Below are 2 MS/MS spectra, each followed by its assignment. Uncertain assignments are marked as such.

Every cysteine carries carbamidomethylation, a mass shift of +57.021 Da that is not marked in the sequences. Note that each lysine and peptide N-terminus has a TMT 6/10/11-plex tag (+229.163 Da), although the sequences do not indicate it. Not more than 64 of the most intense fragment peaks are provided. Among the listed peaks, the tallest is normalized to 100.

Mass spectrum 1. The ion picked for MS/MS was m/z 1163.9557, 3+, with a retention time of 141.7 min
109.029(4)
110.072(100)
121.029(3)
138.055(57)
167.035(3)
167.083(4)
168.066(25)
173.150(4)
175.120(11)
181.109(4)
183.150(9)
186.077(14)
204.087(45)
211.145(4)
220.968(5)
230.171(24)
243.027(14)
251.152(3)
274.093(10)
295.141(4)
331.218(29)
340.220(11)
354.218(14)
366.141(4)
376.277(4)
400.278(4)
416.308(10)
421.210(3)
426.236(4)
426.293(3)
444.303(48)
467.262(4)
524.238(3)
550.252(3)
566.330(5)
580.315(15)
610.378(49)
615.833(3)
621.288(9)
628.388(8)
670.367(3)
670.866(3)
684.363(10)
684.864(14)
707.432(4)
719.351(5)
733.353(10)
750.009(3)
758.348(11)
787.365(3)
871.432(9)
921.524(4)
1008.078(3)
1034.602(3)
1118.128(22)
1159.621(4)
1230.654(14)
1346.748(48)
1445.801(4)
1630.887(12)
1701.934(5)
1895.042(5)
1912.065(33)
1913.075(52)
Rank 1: TLPS(+79.97)PPPEEAHLPLAGQVPSQLYAASLLQR
P(correct): 99%
Bonds covered: 10 of 29
Taxon: Mus musculus
Neutral mass: 3488.845 Da
Order taken from the database: P3-H11, P13-L14, G16-V18, P19-Q21, Y23-Q29
Peak annotations: 110.072 Imm-H, 1913.075 y18 iso1, 610.378 b4-H3PO4, 1346.748 y12, 444.303 b2, 1912.065 y18, 331.218 b1, 230.171 whole tag, 1230.654 b10-H3PO4, 684.864 b11-H3PO4++ iso1, 1630.887 y15, 175.120 y1, 684.363 b11-H3PO4++, 416.308 a2, 733.353 b11++, 183.150 internal LP-CO, 621.288 internal PPPEEA, 1701.934 y16, 566.330 internal PLAGQV, 1895.042 y18-NH3, 211.145 internal LP, 467.262 internal PLAGQ, 426.236 internal PSQL, 707.432 b5-H3PO4, 921.524 y8, 1159.621 b9-H3PO4, 550.252 internal PPPEE, 251.152 internal HL, 421.210 internal PPPE, 524.238 internal PPEEA, 1034.602 y9, 426.293 b2-H2O

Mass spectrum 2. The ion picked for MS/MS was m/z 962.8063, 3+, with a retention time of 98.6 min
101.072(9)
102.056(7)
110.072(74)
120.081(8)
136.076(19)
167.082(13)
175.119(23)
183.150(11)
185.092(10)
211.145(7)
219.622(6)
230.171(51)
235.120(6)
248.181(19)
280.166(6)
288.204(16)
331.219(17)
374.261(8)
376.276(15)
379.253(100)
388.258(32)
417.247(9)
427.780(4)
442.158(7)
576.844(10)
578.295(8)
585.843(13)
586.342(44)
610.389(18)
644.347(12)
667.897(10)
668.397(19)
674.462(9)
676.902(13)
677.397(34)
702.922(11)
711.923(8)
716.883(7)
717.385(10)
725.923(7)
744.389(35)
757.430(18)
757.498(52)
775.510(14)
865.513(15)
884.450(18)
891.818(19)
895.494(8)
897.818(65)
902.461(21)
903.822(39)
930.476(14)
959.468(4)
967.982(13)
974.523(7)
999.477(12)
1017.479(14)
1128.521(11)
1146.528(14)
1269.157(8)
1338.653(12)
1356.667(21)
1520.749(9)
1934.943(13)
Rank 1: SKTPPS(+79.97)NLS(+79.97)PIEDASPTEELR
P(correct): 65%
Lower-ranked matches: SKT(+79.97)PPSNLS(+79.97)PIEDASPTEELR (35%)
Taxon: Mus musculus
Neutral mass: 2885.397 Da
Peak annotations (best match): 379.253 b3-H2O++, 757.498 b3-H2O, 230.171 whole tag, 744.389 y6, 388.258 b3++, 175.119 y1, 902.461 y8, 1356.667 y12, 884.450 y8-H2O, 288.204 y2, 775.510 b3, 1146.528 y10, 1017.479 y9, 1338.653 y12-H2O, 999.477 y9-H2O, 1128.521 y10-H2O, 576.844 b7-H3PO4++, 717.385 b9-H3PO4++ iso1, 417.247 y3, 674.462 b2, 102.056 Imm-E, 716.883 b9-H3PO4++, 427.780 b4-H2O++

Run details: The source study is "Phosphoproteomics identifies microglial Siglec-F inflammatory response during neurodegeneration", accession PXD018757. The biological source of the sample is Mus musculus. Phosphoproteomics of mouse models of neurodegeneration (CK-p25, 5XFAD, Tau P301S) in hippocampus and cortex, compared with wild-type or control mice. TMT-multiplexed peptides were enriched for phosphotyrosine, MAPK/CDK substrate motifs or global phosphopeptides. Digestion of the proteins employed trypsin. The technique used to fragment the peptides was HCD.